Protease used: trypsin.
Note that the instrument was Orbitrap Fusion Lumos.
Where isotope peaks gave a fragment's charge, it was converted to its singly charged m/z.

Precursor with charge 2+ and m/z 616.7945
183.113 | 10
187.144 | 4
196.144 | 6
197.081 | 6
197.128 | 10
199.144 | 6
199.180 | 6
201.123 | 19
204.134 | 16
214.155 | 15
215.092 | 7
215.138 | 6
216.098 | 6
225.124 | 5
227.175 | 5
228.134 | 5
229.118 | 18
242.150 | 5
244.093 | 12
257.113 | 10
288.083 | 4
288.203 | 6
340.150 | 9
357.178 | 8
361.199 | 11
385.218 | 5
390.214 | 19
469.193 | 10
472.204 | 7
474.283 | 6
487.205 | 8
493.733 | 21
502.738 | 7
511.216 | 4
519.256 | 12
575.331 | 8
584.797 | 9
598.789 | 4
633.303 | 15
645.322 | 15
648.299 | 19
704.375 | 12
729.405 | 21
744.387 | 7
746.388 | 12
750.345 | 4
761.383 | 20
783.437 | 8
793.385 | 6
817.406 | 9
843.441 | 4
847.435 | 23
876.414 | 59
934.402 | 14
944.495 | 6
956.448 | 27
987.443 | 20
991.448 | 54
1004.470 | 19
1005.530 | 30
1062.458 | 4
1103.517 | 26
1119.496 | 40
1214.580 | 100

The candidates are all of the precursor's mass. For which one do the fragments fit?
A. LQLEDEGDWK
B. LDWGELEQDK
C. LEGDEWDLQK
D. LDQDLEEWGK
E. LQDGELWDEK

Pick D, LDQDLEEWGK.

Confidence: 99%
Identified fragments: 876.414 [y7+], 1119.496 [y9+], 493.733 [y8-H2O++], 987.443 [y8-NH3+], 761.383 [y6+], 648.299 [y5+], 201.123 [a2+], 390.214 [y3+], 1004.470 [y8+], 229.118 [b2+], 204.134 [y2+], 519.256 [y4+], 340.150 [b3-NH3+], 487.205 [internal DLEE], 357.178 [b3+], 472.204 [b4+], 502.738 [y8++]